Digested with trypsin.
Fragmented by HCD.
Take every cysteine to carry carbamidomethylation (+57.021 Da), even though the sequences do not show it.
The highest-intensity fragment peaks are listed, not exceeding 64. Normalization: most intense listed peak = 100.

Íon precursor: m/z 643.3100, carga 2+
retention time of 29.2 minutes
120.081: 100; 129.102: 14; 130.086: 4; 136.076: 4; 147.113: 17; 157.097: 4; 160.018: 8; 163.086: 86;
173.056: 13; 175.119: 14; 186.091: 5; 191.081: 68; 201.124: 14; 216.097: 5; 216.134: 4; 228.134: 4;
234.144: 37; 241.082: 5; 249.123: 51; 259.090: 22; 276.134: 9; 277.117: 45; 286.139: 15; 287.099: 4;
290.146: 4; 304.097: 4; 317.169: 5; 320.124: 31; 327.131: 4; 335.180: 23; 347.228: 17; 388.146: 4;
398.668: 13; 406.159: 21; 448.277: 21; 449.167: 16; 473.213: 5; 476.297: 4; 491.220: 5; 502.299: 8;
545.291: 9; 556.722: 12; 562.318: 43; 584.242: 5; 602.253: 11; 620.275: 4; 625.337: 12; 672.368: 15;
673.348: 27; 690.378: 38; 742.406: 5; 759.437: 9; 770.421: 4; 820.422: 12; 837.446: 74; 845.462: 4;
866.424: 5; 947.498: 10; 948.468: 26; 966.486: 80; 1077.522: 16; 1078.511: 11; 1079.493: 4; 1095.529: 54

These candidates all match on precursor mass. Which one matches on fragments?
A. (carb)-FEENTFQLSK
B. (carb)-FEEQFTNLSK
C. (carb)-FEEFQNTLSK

Answer: C, (carb)-FEEFQNTLSK. Totals of matched b and y ions: 9 for A, 10 for B and 12 for C.

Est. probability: 99%
Marked peaks: Imm-F = 120.081 | a1 = 163.086 | y8 = 966.486 | y7 = 837.446 | b1 = 191.081 | y9 = 1095.529 | int. EF-CO = 249.123 | int. EF = 277.117 | y5 = 562.318 | y6 = 690.378 | y2 = 234.144 | b2 = 320.124 | y6-NH3 = 673.348 | int. EE = 259.090 | int. EEF = 406.159 | y4 = 448.277 | y1 = 147.113 | y3 = 347.228 | y9-H2O = 1077.522 | b3 = 449.167 | y6-H2O = 672.368 | y1-H2O = 129.102 | int. LS = 201.124 | y7-NH3 = 820.422 | y9-NH3 = 1078.511 | int. FQ = 276.134 | y5-NH3 = 545.291 | int. NT = 216.097 | int. EE-H2O = 241.082 | y1-NH3 = 130.086 | y2-H2O = 216.134